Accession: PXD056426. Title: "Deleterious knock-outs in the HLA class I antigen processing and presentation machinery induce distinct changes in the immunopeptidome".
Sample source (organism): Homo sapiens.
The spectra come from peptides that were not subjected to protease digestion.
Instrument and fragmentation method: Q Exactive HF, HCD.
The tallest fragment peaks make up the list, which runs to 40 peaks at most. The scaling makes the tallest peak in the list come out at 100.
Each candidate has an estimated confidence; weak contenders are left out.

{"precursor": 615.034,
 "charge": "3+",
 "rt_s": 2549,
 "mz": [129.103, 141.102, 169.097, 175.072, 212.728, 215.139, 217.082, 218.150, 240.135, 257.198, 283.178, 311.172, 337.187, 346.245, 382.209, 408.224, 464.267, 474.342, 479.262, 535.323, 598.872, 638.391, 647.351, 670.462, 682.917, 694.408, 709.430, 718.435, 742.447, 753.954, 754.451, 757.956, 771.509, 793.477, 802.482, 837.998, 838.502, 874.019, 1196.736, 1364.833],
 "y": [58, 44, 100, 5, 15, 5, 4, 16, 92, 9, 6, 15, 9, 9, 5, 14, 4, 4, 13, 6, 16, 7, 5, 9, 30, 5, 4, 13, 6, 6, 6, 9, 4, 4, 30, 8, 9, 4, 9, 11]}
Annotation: 218.150 y2 +KA; 346.245 y3 +K; 474.342 y4 +K; 670.462 y6 +PV; 771.509 y7 +T; 1196.736 y11; 598.872 y11^2; 1364.833 y13 +PA; 682.917 y13^2; 718.435 y14^2 +A; 753.954 y15^2 +A; 802.482 y16^2 +P; 535.323 y16^3; 837.998 y17^2 +A; 169.097 b2 +PA; 240.135 b3 +A; 337.187 b4 +P; 408.224 b5 +A; 479.262 b6 +A; 647.351 b8 +PA; 709.430 y14-18^2; 793.477 y16-18^2; 141.102 a2; 257.198 internal KK; 311.172 internal AAPA; 754.451 y15^2 isotope; 838.502 y17^2 isotope
Candidate peptides:
- PAAPAAPAPAEKTPVKKKA | firm
Elemental formula: C84H143N23O23
Theoretical neutral mass: 1842.0727 Da
Share of listed intensity explained: 79%
Bond coverage: 11 of 18
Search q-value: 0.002
Source protein: Histone H1.4 (H1-4, P10412)
Location: 6-24
Species: Homo sapiens
Measured neutral mass: 1842.080 Da
Order not shown by the fragments: P1-A2, P7-A8, P9-K12, P14-V15, K18-A19